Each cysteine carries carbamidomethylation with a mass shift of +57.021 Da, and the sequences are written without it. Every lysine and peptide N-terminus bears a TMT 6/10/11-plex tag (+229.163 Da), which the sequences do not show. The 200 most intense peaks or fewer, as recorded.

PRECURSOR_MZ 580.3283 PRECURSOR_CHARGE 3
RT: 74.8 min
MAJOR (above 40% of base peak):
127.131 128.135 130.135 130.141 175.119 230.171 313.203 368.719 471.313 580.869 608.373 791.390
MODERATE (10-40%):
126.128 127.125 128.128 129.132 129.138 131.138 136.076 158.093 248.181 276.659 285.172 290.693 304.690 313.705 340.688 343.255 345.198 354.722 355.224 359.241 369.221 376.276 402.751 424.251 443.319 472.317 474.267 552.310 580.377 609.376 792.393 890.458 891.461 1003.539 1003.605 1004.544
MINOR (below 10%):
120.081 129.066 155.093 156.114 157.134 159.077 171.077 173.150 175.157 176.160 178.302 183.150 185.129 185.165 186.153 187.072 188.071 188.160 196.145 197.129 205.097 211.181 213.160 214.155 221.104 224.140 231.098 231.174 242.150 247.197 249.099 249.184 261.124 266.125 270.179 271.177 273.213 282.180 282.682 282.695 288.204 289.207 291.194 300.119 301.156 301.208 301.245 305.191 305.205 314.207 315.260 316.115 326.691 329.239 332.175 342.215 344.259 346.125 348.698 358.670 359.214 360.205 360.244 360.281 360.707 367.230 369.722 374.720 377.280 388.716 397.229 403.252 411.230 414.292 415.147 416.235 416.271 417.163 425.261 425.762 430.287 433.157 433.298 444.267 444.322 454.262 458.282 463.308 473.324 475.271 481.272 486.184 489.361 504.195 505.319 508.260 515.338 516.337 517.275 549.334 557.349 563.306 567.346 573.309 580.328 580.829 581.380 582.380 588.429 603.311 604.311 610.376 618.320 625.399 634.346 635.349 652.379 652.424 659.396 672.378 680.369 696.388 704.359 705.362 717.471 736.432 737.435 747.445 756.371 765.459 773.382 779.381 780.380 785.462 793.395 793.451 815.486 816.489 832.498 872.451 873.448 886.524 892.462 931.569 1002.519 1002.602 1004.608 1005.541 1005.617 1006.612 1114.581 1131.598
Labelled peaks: 471.31: b2; 368.72: b4++; 608.37: b3; 230.17: whole tag; 130.14: reporter ion; 175.12: y1; 130.14: reporter ion; 791.39: y7; 127.13: reporter ion; 128.14: reporter ion; 369.22: b4++ isotope; 343.26: b1; 129.13: reporter ion; 131.14: reporter ion; 359.24: y3; 129.14: reporter ion; 128.13: reporter ion; 127.13: reporter ion; 126.13: reporter ion; 890.46: y8; 609.38: b3 isotope; 472.32: b2 isotope; 792.39: y7 isotope; 891.46: y8 isotope; 304.69: b3++; 1003.54: y9; 1004.54: y9 isotope; 474.27: y4; 443.32: a2; 158.09: y1-NH3; 315.26: a1; 704.36: y6; 425.26: b5++; 1005.54: y9 2nd isotope; 603.31: y5; 305.19: b3++ isotope; 266.13: internal QH; 736.43: b4; 271.18: y2-NH3; 360.24: y3 isotope; 214.16: internal QL-CO; 369.72: b4++ 2nd isotope; 737.44: b4 isotope; 580.33: precursor+++; 344.26: b1 isotope; 793.40: y7 2nd isotope; 288.20: y2; 346.13: internal TED; 773.38: y7-H2O; 425.76: b5++ isotope; 433.16: internal STED; 892.46: y8 2nd isotope; 231.17: whole tag isotope; 242.15: internal QL; 360.21: b4-NH3++; 342.22: y3-NH3; 610.38: b3 2nd isotope; 417.16: internal TEDA; 187.07: internal DA; 1114.58: y10-NH3; 231.10: internal TE; 185.17: internal LV-CO; 360.71: b4-NH3++ isotope; 444.32: a2 isotope; 473.32: b2 2nd isotope; 213.16: internal LV; 705.36: y6 isotope; 316.12: internal EDA; 872.45: y8-H2O; 157.13: internal AL-CO; 475.27: y4 isotope; 1131.60: y10; 289.21: y2 isotope; 604.31: y5 isotope; 185.13: internal AL; 159.08: internal DA-CO
Best candidate: LQHQLVSTEDALR
Posterior probability: 0.99
Modified residues: only the fixed ones | Elemental formula: C72[13C]4H128N21[15N]O24 | Share of listed intensity explained: 59% | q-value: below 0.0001 | Stretches of unproven order: none

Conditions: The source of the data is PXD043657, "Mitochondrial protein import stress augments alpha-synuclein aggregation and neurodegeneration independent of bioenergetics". Species of origin: Mus musculus. Sample details: material: spinal cord, Triton X-100 insoluble fraction; extract: 0.5% Triton X-100 insoluble fraction. Enzyme used for proteolysis: trypsin. What were the spectra measured on? Orbitrap Fusion Lumos.